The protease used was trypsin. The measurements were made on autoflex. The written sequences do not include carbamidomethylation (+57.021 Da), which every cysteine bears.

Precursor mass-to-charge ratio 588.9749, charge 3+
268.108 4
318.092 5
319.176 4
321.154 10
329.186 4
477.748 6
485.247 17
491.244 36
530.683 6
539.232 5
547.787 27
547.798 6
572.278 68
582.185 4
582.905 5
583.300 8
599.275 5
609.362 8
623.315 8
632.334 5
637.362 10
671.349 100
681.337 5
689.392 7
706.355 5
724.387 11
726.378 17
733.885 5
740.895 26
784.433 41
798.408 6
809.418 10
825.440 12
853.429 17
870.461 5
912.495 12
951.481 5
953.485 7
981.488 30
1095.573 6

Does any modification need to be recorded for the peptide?
None.

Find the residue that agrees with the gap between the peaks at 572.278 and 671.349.
The spacing of 99.071 matches valine (V), whose residue mass is 99.068.

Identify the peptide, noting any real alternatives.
{"FHRPVSEQIVSFYR": "secure"}

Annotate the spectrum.
485.247: y3
572.278: y4
671.349: y5
784.433: y6
912.495: y7
740.895: y12^2+
809.418: y13^2+
637.362: b5
319.176: b5^2+
724.387: b6
853.429: b7
981.488: b8
491.244: b8^2+
547.787: b9^2+
321.154: y2-17
632.334: b11-17^2+
609.362: a5
953.485: a8
583.300: prec-17^3+

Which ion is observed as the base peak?
Identity of m/z 671.349: y5 - the last 5 residues (VSFYR), charge 1+.

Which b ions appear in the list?
b5, b6, b7, b8 and b9.